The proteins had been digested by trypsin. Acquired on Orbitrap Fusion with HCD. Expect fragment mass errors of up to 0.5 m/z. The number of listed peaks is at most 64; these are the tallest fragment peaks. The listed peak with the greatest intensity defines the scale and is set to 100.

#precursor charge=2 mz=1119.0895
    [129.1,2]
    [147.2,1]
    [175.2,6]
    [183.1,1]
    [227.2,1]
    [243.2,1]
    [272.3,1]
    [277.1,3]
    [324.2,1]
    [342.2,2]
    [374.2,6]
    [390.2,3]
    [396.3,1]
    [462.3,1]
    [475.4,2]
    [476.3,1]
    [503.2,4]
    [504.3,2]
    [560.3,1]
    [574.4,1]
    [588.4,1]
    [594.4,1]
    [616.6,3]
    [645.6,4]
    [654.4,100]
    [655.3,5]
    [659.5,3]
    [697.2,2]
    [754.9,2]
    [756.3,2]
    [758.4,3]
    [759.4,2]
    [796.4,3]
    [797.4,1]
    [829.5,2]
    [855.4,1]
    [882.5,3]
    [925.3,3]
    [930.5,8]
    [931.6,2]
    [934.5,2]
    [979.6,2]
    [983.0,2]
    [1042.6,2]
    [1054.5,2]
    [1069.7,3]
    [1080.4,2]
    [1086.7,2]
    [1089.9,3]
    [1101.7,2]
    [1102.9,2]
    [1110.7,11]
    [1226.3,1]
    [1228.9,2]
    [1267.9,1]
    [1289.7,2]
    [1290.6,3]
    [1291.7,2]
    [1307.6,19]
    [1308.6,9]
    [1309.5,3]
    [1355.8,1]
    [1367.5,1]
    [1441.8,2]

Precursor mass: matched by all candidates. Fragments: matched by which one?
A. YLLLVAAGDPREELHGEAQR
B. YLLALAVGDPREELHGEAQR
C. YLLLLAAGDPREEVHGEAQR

C. Matched b and y ions by option: 7 for A, 10 for B and 16 for C.

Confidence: near certain
Assigned peaks:
y1	175.2
y3	374.2
y5	560.3
y6	697.2
y7	796.4
y8	925.3
y9	1054.5
y11	1307.6
y11^2	654.4
b2	277.1
b3	390.2
b7	758.4
b9	930.5
b13	1441.8
y11-NH3	1290.6
a6	659.5
b9 M+1	931.6
y11-NH3 M+1	1291.7
y11 M+1	1308.6